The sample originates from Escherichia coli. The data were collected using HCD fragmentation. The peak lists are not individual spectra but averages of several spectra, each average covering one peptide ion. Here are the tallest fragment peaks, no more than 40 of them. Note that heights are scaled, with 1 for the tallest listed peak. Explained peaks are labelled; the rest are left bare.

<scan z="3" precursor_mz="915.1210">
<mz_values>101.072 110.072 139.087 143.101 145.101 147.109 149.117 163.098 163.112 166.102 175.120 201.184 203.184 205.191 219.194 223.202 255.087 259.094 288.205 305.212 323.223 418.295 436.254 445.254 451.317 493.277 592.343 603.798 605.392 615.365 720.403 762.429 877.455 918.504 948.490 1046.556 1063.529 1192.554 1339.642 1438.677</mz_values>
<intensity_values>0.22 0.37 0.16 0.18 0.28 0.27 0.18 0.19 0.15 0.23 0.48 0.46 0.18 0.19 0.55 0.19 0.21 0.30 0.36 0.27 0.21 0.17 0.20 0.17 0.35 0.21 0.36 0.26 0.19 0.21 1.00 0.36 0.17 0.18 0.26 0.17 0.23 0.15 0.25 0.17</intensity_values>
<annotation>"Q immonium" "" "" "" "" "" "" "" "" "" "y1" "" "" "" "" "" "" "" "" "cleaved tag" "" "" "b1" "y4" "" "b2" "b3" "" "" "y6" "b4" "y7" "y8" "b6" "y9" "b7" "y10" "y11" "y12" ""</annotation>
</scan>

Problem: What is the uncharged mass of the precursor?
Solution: 2742.341 Da, which is the difference m/z − 1.00728 multiplied by 3.

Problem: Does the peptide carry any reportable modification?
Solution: Yes, it is modified: an iTRAQ 8-plex tag on the N-terminus and carbamidomethylation on C8.

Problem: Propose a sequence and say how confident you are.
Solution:
1. [iTRAQ8plex]-MGVQPTQC[Carbamidomethyl]VVFEDADFGIQAAR (99%)

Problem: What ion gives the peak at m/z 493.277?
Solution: Ion b2 is the peak at m/z 493.277: the first 2 residues (MG), charge 1+.

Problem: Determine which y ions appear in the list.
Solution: y1, y4, y6, y7, y8, y9, y10, y11 and y12.